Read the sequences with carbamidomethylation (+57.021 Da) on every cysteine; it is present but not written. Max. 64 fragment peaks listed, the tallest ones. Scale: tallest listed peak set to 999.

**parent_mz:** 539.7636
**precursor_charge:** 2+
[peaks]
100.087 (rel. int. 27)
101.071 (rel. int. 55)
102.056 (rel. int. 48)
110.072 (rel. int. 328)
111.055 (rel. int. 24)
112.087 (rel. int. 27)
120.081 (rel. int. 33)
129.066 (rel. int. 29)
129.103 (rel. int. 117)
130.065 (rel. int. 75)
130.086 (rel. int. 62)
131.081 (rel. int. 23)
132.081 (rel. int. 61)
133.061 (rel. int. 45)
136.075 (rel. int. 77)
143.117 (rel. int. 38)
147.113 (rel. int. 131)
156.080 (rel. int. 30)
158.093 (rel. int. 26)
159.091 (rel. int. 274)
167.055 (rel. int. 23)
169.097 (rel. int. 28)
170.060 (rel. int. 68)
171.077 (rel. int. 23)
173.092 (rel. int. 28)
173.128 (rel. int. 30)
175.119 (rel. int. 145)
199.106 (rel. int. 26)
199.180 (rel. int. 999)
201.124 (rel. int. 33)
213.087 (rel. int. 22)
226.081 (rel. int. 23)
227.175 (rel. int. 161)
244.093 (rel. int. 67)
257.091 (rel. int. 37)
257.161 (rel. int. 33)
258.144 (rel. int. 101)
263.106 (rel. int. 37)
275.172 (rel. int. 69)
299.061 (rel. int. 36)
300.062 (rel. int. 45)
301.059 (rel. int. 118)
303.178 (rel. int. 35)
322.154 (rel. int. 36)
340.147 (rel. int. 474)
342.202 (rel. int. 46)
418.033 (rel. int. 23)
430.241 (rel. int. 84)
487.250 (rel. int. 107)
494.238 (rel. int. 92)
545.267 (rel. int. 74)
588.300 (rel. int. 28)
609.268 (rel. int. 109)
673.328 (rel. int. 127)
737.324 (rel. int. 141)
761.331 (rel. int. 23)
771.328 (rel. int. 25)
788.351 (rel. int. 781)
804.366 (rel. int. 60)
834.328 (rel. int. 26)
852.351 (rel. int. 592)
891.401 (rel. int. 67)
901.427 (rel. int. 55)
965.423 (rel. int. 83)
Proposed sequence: LIDQDTAM[+15.9949]R
Match probability: 99%
Modified residues: oxidation on M8; Calculated mass: 1077.5125 Da; Order not fixed by the main ion series: T6-A7
Fragment annotation: 199.180 is a2; 788.351 is y7-CH4SO; 852.351 is y7; 227.175 is b2; 175.119 is y1; 737.324 is y6; 673.328 is y6-CH4SO; 609.268 is y5; 494.238 is y4; 430.241 is y4-CH4SO; 545.267 is y5-CH4SO; 101.071 is Imm-Q; 342.202 is b3; 322.154 is y2; 112.087 is Imm-R-NH3; 158.093 is y1-NH3

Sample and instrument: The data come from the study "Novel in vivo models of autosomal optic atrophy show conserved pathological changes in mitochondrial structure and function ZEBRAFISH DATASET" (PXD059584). Species of origin: Danio rerio. Recorded for this sample: material: larval heads. Proteins were subjected to digestion with trypsin. Spectra were acquired on Q Exactive. Multiply charged fragments may be listed at their singly charged m/z, since the data were charge-deconvoluted.